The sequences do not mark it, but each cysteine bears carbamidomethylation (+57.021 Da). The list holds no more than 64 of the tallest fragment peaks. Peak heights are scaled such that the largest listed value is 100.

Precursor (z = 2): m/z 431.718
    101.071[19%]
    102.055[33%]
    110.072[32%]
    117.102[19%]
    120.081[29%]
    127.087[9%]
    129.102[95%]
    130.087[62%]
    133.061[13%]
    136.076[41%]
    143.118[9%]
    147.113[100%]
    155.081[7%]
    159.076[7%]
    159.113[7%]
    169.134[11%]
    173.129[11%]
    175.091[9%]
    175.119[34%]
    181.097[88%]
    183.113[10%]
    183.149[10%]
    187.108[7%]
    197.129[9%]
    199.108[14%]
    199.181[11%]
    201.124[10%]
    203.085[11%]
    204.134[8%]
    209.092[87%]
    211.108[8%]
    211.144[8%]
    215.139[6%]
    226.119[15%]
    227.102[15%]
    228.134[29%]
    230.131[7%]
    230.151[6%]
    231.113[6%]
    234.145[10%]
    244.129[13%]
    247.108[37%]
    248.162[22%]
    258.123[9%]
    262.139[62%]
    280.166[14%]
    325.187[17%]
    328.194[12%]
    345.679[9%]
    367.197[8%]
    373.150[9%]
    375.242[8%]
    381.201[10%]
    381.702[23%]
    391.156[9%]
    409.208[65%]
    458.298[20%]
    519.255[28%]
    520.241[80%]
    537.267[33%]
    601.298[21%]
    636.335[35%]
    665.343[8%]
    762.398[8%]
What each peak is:
147.113  y(1) +K
262.139  y(2) +D
409.208  y(3) +F
537.267  y(4) +Q
636.335  y(5) +V
367.197  y(6)^2 +P
227.102  b(2) +EP
601.298  b(5) +VQF
129.102  y(1)-18
130.087  y(1)-17
244.129  y(2)-18
519.255  y(4)-18
520.241  y(4)-17
209.092  b(2)-18
102.055  a(1)
199.108  a(2)
169.134  int PV-28
197.129  int PV
228.134  int VQ
325.187  int PVQ
101.071  imm Q
120.081  imm F
Peptide candidates:
1. EPVQFDK 0.99
Elemental formula: C39H59N9O13
Explained intensity: 58%
Bonds covered: 6 of 6
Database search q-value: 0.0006
Measured neutral mass: 861.421 Da
Order not fixed by the main ion series: none

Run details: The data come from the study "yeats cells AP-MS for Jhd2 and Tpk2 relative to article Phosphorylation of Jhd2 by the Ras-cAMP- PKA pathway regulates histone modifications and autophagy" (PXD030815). Sample species: Saccharomyces cerevisiae. The sample: material: affinity-purified protein complexes from cell lysate; medium: YPD rich medium; time: grown to OD600 1.0; extract: anti-FLAG or IgG bead affinity purification, on-bead trypsin digest. Enzyme used for proteolysis: trypsin. Instrument = Q Exactive HF; fragmentation = HCD.